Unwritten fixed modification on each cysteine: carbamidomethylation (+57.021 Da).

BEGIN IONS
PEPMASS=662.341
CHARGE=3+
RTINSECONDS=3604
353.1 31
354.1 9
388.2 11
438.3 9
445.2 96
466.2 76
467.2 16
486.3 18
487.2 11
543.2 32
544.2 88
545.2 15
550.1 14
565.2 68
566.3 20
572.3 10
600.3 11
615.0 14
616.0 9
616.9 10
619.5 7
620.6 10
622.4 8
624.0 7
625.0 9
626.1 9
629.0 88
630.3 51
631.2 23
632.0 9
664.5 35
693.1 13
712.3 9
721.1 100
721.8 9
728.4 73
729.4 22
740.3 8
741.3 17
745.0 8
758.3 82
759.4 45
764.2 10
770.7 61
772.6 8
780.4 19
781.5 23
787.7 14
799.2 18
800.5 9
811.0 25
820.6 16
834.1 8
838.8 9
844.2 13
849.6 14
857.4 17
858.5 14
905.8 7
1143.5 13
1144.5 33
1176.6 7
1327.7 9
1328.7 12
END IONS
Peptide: VLNMAAEN(+0.98)DANIAIVGNVR
Probability: 60%
Other candidates: VLNMAAENDAN(+0.98)IAIVGNVR, probability 30%; VLN(+0.98)MAAENDANIAIVGNVR, probability 5%
Too few site-determining ions to place the modification firmly.
Matched peaks (first sequence):
y3: 388.2
y4: 445.2
y5: 544.2
y5 M+1: 545.2
a6: 572.3
b6: 600.3
y12^2+: 629.0
b13^2+: 664.5
b7-NH3 or b14-H2O^2+: 712.3
b14^2+: 721.1
y7: 728.4
b15^2+: 770.7
b18^2+: 905.8
b11: 1144.5
b13: 1328.7

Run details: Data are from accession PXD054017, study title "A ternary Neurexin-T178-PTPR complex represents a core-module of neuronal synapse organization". Species in the dataset: Mus musculus and Rattus norvegicus. Sample conditions: material: brain membrane fraction; treatment: affinity purification with anti-PTPRS; method: Orbitrap Elite, CID top10. Digestion: trypsin. The technique used to fragment the peptides was CID. Fragment m/z values are accurate only to about 0.5.